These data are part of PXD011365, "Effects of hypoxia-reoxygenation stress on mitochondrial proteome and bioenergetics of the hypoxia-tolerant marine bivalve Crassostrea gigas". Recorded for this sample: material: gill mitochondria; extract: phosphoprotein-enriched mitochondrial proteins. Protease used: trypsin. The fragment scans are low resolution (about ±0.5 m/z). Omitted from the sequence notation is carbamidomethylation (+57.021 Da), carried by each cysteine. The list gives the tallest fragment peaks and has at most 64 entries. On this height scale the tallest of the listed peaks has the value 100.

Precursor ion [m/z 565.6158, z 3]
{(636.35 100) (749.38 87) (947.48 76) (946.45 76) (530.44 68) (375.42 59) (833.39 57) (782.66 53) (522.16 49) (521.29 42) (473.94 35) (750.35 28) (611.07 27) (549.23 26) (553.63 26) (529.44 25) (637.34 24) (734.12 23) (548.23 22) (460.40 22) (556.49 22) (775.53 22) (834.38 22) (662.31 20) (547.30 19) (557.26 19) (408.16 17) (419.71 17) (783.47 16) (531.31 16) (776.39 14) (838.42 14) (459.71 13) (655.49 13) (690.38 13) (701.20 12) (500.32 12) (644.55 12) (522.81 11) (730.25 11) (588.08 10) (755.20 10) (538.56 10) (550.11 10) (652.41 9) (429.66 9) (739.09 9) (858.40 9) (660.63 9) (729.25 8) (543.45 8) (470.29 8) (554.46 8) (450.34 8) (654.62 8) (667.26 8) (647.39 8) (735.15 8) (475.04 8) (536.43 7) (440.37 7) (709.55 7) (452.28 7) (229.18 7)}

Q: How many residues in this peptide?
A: Peptide length = 15 residues.

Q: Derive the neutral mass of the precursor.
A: That works out to 1693.826 Da: (m/z − 1.00728) × 3.

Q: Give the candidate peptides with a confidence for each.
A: LGAEEFEGIIDLCTK
Probability: 99%

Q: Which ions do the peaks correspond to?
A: 408.16 y(3), 521.29 y(4), 636.35 y(5), 749.38 y(6), 375.42 y(6) 2+, 460.40 y(8) 2+, 500.32 b(5), 647.39 b(6), 833.39 b(8), 946.45 b(9), 473.94 b(9) 2+, 530.44 b(10) 2+, 588.08 b(11) 2+, 644.55 b(12) 2+, 637.34 y(5) iso1, 750.35 y(6) iso1, 834.38 b(8) iso1

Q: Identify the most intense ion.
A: The peak at m/z 636.35 belongs to y(5), i.e. the last 5 residues (DLCTK), charge 1+.

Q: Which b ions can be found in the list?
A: b5, b6, b8, b9, b10, b11 and b12.

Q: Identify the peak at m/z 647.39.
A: The ion b(6) accounts for m/z 647.39: the first 6 residues (LGAEEF), charge 1+.